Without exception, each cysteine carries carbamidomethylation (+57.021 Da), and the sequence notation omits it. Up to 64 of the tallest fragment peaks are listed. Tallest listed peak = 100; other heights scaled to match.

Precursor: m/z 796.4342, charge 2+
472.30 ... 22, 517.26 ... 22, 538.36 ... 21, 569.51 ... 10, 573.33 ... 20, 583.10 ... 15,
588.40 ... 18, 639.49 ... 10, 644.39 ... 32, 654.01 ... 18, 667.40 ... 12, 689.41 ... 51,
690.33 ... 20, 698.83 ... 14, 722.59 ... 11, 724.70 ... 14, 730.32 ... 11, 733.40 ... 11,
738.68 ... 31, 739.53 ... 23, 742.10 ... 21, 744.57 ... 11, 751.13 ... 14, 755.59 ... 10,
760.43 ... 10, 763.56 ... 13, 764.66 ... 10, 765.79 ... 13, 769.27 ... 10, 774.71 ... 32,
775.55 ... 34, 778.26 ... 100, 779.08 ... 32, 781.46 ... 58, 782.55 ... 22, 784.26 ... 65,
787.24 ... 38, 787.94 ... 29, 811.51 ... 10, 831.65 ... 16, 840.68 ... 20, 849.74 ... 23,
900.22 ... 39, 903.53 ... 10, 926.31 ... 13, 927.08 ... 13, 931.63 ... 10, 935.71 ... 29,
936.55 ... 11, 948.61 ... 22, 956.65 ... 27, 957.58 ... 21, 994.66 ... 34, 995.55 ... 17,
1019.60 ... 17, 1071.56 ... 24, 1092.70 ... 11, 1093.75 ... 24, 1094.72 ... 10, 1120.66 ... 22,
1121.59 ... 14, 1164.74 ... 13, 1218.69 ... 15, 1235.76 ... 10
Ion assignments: 472.30 [y4] | 573.33 [y5 +T] | 644.39 [y6 +A] | 781.46 [y7 +H] | 994.66 [y9 +NV] | 1093.75 [y10 +V] | 1164.74 [y11 +A] | 583.10 [y11++] | 1235.76 [y12 +A] | 654.01 [y13++ +A] | 811.51 [b9] | 948.61 [b10 +H] | 1019.60 [b11 +A] | 1120.66 [b12 +T] | 1218.69 [y12-NH3] | 787.24 [p-H2O++] | 782.55 [y7 iso1] | 995.55 [y9 iso1] | 1094.72 [y10 iso1] | 1121.59 [b12 iso1]
Top candidate: DGLAAAVNVHATPTVR (secure, 99%)
Modifications: none
Monoisotopic mass: 1590.8478 Da
Intensity explained: 31%
Backbone bonds with an ion: 9 of 15
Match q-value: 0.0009
Observed mass: 1590.854 Da
Order taken from the database: D1-L3, N8-V9, P13-R16

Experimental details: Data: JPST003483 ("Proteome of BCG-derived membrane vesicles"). The biological source of the sample is Mycobacterium tuberculosis variant bovis BCG. Sample details: strain: BCG; material: membrane vesicles; extract: SDS-PAGE in-gel tryptic digest. Protein digestion was performed with trypsin. Mass spectrometer used: LTQ Orbitrap Velos Pro. MS2 resolution: low (0.5 m/z tolerance).